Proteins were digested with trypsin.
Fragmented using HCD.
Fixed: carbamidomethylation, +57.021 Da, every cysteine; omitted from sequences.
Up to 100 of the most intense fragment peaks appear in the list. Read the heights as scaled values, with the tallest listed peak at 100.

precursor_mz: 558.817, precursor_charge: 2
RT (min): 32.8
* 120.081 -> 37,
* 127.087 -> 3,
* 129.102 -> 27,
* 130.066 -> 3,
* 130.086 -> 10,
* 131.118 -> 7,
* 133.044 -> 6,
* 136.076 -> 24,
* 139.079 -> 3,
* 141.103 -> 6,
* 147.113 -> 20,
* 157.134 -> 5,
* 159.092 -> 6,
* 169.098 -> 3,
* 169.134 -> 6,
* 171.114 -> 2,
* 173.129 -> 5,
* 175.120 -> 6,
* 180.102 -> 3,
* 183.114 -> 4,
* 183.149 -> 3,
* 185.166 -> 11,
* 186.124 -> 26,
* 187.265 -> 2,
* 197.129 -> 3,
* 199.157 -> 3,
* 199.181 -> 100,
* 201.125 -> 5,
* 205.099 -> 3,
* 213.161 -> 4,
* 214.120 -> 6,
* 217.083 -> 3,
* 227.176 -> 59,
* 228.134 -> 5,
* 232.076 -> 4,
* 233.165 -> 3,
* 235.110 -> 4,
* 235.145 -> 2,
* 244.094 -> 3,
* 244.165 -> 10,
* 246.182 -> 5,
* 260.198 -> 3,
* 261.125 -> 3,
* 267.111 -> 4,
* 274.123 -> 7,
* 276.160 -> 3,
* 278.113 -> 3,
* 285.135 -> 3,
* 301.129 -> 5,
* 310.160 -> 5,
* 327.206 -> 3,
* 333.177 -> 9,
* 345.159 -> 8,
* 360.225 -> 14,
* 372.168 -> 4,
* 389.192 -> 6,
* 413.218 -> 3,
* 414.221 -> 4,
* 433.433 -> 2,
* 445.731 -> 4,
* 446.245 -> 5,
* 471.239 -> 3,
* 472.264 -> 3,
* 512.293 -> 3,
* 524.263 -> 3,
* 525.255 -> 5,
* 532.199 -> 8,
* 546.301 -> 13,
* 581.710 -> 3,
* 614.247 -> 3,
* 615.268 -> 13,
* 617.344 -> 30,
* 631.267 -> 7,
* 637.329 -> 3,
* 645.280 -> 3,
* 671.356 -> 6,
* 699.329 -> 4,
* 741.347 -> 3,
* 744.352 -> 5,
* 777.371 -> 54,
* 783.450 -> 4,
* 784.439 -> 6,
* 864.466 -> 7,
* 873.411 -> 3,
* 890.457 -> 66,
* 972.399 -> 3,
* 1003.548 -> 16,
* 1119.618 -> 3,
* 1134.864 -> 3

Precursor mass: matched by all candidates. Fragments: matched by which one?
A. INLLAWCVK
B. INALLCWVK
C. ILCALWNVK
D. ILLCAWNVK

ILLCAWNVK, labeled D.

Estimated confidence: near certain, 99%
Assigned peaks: 129.10 y1-H2O, 130.09 y1-NH3, 133.04 C(cam) immonium, 147.11 y1, 159.09 W immonium, 186.12 int(NV-CO), 199.18 a2, 214.12 int(NV), 227.18 b2, 232.08 int(CA), 246.18 y2, 274.12 int(LC), 301.13 int(WN), 345.16 int(LCA), 360.23 y3, 372.17 int(AWN), 389.19 y6^2, 445.73 y7^2, 471.24 int(AWNV), 532.20 int(CAWN), 546.30 y4, 617.34 y5, 777.37 y6, 890.46 y7, 1003.55 y8